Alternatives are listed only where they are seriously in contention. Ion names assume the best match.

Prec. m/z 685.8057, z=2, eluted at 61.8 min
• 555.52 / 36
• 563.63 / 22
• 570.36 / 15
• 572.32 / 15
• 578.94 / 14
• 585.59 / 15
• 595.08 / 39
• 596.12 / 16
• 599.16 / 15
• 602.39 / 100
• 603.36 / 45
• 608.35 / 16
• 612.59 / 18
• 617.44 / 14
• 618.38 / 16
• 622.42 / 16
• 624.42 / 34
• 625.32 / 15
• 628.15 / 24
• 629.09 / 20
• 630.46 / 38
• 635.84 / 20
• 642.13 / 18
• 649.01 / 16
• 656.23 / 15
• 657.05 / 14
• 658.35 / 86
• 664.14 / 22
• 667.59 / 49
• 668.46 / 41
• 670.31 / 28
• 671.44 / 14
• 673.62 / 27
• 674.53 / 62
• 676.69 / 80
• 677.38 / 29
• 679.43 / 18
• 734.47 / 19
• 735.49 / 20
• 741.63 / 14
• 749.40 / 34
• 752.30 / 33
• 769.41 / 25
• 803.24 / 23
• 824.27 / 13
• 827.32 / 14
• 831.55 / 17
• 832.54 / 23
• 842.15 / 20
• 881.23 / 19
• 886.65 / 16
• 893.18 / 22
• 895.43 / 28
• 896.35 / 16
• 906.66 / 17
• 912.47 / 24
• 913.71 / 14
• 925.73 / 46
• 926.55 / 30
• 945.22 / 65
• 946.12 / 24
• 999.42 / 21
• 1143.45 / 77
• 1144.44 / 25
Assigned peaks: 602.39 -> y5, 749.40 -> y6 +F, 912.47 -> y7 +Y, 999.42 -> y8 +S, 1143.45 -> y10 +GS, 622.42 -> b6, 769.41 -> b7 +F, 676.69 -> prec-H2O++, 603.36 -> y5 M+1, 1144.44 -> y10 M+1
Interpretation: NIGSSYFPEHGY
Match probability: 99%
Other candidates: -
Elemental formula: C63H83N15O20; Monoisotopic mass: 1369.5939 Da; Share of listed intensity explained: 25%; Bond coverage: 5 of 11; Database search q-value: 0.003; Protein's organism: Homo sapiens; Observed mass: 1369.597 Da; Residues the ladder does not order: N1-I2, G3-S4, P8-Y12

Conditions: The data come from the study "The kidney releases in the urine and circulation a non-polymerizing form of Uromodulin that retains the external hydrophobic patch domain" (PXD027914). The sample derives from Homo sapiens. The protease here was chymotrypsin. Dissociation method: CID. Fragment m/z values are accurate only to about 0.5.